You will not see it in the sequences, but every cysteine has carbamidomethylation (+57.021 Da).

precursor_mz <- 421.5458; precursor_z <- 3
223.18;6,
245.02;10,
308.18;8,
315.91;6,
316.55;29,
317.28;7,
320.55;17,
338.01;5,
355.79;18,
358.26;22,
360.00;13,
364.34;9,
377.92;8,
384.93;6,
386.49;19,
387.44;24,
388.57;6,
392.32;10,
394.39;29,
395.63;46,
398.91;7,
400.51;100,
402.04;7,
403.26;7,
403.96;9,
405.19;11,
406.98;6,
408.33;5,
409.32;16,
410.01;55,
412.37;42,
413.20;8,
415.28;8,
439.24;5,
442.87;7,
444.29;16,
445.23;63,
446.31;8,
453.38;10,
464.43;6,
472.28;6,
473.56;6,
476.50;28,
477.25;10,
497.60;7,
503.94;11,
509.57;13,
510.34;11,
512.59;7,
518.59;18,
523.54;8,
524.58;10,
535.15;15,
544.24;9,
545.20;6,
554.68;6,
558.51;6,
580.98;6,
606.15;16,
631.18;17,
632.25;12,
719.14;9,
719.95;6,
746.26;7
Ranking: {"M[+15.9949]NRVDSVSPNK": 0.99}
Chemical formula: C50H87N17O19S; Calculated mass: 1261.6085 Da; Precursor mass error: +5.6 ppm; Intensity explained: 29%; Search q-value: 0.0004; Species: Trichococcus patagoniensis; Residues the ladder does not order: M1-V4, P9-K11
What each peak is: {"b2-NH3": 245.02, "b5++ or y6++": 316.55, "y3": 358.26, "b6++": 360.00, "b7++": 410.01, "b8-H2O++": 444.29, "y4": 445.23, "y4 isotope": 446.31, "b8++": 453.38, "y5": 544.24, "y6": 631.18, "b6": 719.14, "b6 isotope": 719.95, "y7": 746.26}

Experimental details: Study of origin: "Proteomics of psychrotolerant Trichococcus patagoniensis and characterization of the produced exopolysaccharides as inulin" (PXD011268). Derived from Trichococcus patagoniensis. Experimental condition: strain: DSM 18806T; material: cells; treatment: growth at 0 °C; extract: French press lysate, in-gel tryptic digest; fraction: gel slice b. Protein digestion was performed with trypsin. Instrument used: LTQ Orbitrap. Fragmentation used: CID. Low-resolution MS/MS; allow 0.5 m/z on fragment masses.